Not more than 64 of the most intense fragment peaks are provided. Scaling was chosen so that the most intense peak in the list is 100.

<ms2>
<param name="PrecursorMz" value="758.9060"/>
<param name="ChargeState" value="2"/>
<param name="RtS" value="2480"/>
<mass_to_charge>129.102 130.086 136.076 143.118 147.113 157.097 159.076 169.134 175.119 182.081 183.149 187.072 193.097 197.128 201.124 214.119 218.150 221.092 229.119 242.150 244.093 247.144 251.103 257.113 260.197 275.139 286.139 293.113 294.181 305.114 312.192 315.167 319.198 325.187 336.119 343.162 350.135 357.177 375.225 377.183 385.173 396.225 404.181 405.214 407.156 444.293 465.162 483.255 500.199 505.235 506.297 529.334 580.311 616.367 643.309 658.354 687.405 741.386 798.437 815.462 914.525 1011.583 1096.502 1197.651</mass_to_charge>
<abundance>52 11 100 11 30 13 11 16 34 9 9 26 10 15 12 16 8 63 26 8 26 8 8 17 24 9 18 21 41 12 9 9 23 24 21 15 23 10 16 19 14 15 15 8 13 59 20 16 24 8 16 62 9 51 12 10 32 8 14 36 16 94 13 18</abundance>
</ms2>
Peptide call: YGVGEPVQASPITAK 99%
PTMs: none
Share of listed intensity explained: 64%
Protein match: Titin (TTN, Q8WZ42)
Location: 14790-14804
Organism: Homo sapiens
Precursor neutral mass: 1515.797 Da
Fragment matches: immonium Y = 136.076, y10 = 1011.583, b2 = 221.092, y5 = 529.334, y1-H2O = 129.102, y6 = 616.367, PIT-H2O internal = 294.181, y8 = 815.462, y7 = 687.405, y1 = 147.113, GE internal = 187.072, PVQ internal = 325.187, y3 = 319.198, b4 = 377.183, VGE internal = 286.139, y12 = 1197.651, PVQAS internal = 483.255, PV-CO internal = 169.134, y9 = 914.525, GVG internal = 214.119, y10++ = 506.297, GVGE internal = 343.162, PV internal = 197.128, PVQA internal = 396.225, y8-NH3 = 798.437, GV internal = 157.097, y2-NH3 = 201.124, y1-NH3 = 130.086, AS internal = 159.076, a2 = 193.097, PIT internal = 312.192, PVQASP internal = 580.311, y2 = 218.150

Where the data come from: The sample under study is from Homo sapiens. Experimental condition: clinical group: histologically normal; time: adult; material: heart; extract: basic reversed-phase peptide fractionation; method: basic reversed-phase fractionation, LTQ Orbitrap Elite; fraction: 01. Tandem mass spectra were obtained by HCD.